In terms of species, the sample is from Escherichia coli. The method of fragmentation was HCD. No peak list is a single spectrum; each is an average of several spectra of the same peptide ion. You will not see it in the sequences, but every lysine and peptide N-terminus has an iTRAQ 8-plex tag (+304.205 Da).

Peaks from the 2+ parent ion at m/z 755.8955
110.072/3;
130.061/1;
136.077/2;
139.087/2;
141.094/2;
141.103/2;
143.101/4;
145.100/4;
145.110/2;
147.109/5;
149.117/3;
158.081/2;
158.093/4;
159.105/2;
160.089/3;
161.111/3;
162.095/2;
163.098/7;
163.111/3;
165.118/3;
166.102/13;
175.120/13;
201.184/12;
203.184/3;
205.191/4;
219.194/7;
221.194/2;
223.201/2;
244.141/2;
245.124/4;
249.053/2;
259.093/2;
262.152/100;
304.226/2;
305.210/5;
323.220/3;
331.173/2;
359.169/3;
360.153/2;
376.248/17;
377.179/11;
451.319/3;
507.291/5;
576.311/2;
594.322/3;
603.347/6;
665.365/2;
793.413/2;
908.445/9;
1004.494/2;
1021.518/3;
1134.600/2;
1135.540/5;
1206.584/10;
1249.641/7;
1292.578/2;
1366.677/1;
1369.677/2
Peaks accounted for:
m/z 175.120: y1 +R
m/z 262.152: y2 +S
m/z 377.179: y3 +N[Deamidated]
m/z 603.347: y5 +LL
m/z 1004.494: y9
m/z 1135.540: y10 +M
m/z 376.248: b1 +A
m/z 507.291: b2 +M
m/z 594.322: b3 +S
m/z 665.365: b4 +A
m/z 793.413: b5 +Q
m/z 908.445: b6 +D
m/z 1021.518: b7 +L
m/z 1134.600: b8 +L
m/z 1249.641: b9 +N[Deamidated]
m/z 158.093: y1-NH3
m/z 244.141: y2-H2O
m/z 245.124: y2-NH3
m/z 359.169: y3-H2O
m/z 360.153: y3-NH3
m/z 576.311: b3-H2O
m/z 305.210: whole tag
Peptide call: AMSAQDLLN[Deamidated]SR [secure]
Calculated mass: 1509.7764 Da
Residues whose order the peaks leave open: none